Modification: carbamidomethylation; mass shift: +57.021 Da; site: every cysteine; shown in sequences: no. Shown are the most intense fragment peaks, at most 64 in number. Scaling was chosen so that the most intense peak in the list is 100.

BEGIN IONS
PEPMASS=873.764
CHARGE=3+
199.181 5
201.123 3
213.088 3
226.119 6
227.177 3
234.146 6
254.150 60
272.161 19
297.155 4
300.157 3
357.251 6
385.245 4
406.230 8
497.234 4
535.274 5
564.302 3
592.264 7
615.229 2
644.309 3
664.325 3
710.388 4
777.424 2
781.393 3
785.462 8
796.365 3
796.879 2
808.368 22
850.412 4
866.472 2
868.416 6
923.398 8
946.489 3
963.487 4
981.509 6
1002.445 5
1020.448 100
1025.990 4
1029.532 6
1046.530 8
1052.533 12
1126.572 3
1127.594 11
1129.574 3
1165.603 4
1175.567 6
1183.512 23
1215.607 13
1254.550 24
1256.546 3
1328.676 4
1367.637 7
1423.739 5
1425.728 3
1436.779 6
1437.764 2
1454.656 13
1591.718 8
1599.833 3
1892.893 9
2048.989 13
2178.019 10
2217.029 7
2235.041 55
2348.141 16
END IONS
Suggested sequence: ASLLGEGVSLTHSIAYPDGSEETASK - confident, 99%
Modifications: none
Molecular formula: C112H179N29O43
Monoisotopic mass: 2618.2712 Da
Matched intensity: 75%
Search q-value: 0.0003
Organism: Verticillium dahliae
Precursor neutral mass: 2618.270 Da
Interpreted peaks:
  234.15 y2
  406.23 y4
  535.27 y5
  664.33 y6
  808.37 y8
  923.40 y9
  1020.45 y10
  1183.51 y11
  592.26 y11 2+
  1254.55 y12
  1367.64 y13
  1454.66 y14
  1591.72 y15
  796.37 y15 2+
  1892.89 y18
  2048.99 y20
  2178.02 y21
  2235.04 y22
  2348.14 y23
  272.16 b3
  385.25 b4
  1436.78 b15
  1599.83 b16
  1002.45 y10-H2O
  2217.03 y22-H2O
  254.15 b3-H2O
  357.25 a4
  199.18 LL-CO internal
  201.12 SL internal
  213.09 PD internal
  227.18 LL internal
  300.16 LGE internal
  615.23 PDGSEE internal

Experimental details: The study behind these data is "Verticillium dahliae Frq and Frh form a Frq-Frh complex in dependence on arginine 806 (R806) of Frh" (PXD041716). Source organism: Verticillium dahliae JR2. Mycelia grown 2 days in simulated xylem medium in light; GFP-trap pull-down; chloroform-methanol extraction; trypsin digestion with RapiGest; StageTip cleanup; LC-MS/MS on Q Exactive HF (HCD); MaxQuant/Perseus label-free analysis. Conditions of this sample: strain: JR2; material: mycelium; medium: simulated xylem medium; time: 2 days; extract: GFP pull-down eluate. Protein digestion was performed with trypsin. Instrument: Q Exactive HF. These are deconvoluted peaks, so an ion of higher charge, the precursor included, can appear at its 1+ m/z.